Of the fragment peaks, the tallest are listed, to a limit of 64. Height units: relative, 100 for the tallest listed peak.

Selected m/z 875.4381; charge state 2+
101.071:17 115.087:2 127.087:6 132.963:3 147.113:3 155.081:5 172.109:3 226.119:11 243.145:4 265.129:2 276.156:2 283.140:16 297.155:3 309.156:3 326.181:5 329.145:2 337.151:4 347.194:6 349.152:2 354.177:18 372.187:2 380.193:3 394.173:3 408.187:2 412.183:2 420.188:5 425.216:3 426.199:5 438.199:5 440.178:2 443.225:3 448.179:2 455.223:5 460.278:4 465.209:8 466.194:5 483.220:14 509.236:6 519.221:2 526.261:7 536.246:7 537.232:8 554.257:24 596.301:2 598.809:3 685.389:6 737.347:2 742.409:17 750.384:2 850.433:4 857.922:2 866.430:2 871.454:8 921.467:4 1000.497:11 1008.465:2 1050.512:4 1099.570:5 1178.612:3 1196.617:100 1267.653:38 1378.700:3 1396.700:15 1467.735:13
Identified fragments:
mz,ion
147.113,y1 +K
276.156,y2 +E
347.194,y3 +A
460.278,y4 +L
685.389,y6 +PQ
742.409,y7 +G
871.454,y8 +E
1000.497,y9 +E
1099.570,y10 +V
1196.617,y11 +P
598.809,y11++
1267.653,y12 +A
1396.700,y13 +E
1467.735,y14 +A
155.081,b2 +GP
283.140,b3 +Q
354.177,b4 +A
483.220,b5 +E
554.257,b6 +A
750.384,b8 +PV
1008.465,b10 +EE
1178.612,y11-H2O
1378.700,y13-H2O
265.129,b3-H2O
337.151,b4-NH3
465.209,b5-H2O
466.194,b5-NH3
536.246,b6-H2O
537.232,b6-NH3
127.087,a2
326.181,a4
455.223,a5
526.261,a6
866.430,precursor-H2O++
226.119,internal PQ
297.155,internal PQA
329.145,internal QAE
412.183,internal EGPQ
426.199,internal PQAE
101.071,Imm-Q
Peptide matches:
1. GPQAEAPVEEGPQLAEK (99%)
Mods: none
Elemental formula: C75H120N20O28
Precursor mass error: +2.0 ppm
Matched intensity: 85%
Backbone bonds with an ion: 14 of 16
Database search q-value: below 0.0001
Source protein: Small ribosomal subunit protein uS5 (rpsE, A0A2N8I790)
Residues: 53-69
Measured neutral mass: 1748.862 Da
Order not fixed by the main ion series: G1-P2, P12-Q13

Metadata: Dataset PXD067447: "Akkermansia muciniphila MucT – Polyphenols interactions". Material from Akkermansia muciniphila ATCC BAA-835 was analysed. The sample was digested using trypsin. Acquired on Orbitrap Exploris 480 with HCD.